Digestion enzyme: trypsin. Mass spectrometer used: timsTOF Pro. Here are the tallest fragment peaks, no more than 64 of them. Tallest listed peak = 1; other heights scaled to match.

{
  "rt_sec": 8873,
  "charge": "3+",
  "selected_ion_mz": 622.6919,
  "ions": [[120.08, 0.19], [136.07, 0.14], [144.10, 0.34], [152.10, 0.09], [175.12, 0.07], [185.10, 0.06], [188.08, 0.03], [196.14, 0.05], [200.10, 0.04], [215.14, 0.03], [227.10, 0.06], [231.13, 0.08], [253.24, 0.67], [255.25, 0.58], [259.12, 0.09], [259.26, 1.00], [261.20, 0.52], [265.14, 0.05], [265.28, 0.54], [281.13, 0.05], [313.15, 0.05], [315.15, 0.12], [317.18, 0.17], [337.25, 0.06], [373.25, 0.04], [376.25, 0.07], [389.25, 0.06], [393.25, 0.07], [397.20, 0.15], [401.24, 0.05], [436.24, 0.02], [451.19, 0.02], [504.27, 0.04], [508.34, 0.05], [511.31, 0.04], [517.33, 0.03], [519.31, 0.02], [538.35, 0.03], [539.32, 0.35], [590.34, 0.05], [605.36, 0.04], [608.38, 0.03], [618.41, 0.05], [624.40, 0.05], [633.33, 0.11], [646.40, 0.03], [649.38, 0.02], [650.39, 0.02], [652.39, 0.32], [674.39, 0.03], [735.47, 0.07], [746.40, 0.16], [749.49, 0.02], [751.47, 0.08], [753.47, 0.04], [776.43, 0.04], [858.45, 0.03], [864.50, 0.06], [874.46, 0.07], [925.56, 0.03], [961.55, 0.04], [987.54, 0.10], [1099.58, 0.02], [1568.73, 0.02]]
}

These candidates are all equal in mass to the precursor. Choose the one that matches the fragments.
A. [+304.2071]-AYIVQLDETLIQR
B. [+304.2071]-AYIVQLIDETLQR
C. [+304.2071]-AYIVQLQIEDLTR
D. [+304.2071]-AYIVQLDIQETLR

(C)

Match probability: 99%
Labelled peaks: {"539.32": "b2+", "652.39": "b3+", "746.40": "y6+", "136.07": "Y immonium", "633.33": "y5+", "987.54": "y8+", "751.47": "b4+", "874.46": "y7+", "175.12": "y1+", "376.25": "b1+", "389.25": "y3+", "624.40": "a3+", "511.31": "a2+", "504.27": "y4+"}